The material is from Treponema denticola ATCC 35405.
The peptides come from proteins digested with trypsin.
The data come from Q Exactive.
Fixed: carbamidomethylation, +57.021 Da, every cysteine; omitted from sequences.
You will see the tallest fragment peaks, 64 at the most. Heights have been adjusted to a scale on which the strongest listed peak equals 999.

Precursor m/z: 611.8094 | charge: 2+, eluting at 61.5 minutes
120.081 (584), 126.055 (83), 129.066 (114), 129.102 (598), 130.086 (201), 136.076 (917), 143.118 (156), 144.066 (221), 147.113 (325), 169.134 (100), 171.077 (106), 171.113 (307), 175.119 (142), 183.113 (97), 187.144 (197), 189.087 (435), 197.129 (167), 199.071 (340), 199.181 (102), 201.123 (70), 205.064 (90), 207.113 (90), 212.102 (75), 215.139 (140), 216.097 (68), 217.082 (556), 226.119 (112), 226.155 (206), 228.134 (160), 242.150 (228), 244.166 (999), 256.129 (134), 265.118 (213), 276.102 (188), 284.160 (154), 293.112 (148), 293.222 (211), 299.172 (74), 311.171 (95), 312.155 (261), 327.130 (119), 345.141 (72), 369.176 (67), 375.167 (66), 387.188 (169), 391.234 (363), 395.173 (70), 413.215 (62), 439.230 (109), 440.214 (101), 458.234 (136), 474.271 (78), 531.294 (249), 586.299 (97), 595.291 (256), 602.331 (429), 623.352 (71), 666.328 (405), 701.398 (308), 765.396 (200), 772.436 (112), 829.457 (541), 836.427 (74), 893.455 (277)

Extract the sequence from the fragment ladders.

Precursor m/z 611.8094 at 2+ works out to 1221.604 Da neutral mass.

y ions, from the C-terminus, starting at water plus a proton (19.018):
y1 147.113: +128.095 = K
y2 244.166: +97.053 = P
y3 391.234: +147.068 = F
y5 595.291: +204.057 = a gap, perhaps G + M(+15.99)
y6 666.328: +71.037 = A
y7 765.396: +99.068 = V
y8 836.427: +71.031 = A
y9 893.455: +57.028 = G
Remainder from the last y ion to MH+: 329.16 = a stretch that the mass alone does not identify

Stepping through the b ions from the N-terminus, beginning from a proton (1.007):
b2 217.082: +216.075 = a gap, perhaps D + T, or E + S
b4 387.188: +170.106 = a gap, perhaps A + V, or G + L/I

Joining the ladders at b 217.082 and y 893.455: 113.08 = L/I

Result: {216.075}LGAVA{204.057}FPK, incomplete where a mass is shown. I and L are not distinguished.

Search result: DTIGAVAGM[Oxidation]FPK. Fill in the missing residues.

DT accounts for the 216.075 gap (calc. 216.075).
GM[Oxidation] accounts for the 204.057 gap (calc. 204.057).
Its calculated mass is 1221.606 Da, and the precursor gives 1221.604.

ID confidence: very strong
Peak identities:
244.166 y2
129.102 y1-H2O
120.081 imm(F)
217.082 b2
829.457 y9-CH4SO
189.087 a2
602.331 y6-CH4SO
666.328 y6
391.234 y3
199.071 b2-H2O
147.113 y1
701.398 y7-CH4SO
171.113 int IG
893.455 y9
312.155 b3-H2O
595.291 y5
531.294 y5-CH4SO
242.150 int IGA
226.155 y2-H2O
130.086 y1-NH3
765.396 y7
187.144 int TI-CO
276.102 int AGM[Oxidation]
387.188 b4
197.129 int TI-H2O
228.134 int GAV
143.118 int IG-CO
215.139 int TI
129.066 int GA
772.436 y8-CH4SO
440.214 b5-H2O
205.064 int GM[Oxidation]
474.271 y4-CH4SO
836.427 y8
299.172 int GAVA
369.176 b4-H2O
375.167 int VAGM[Oxidation]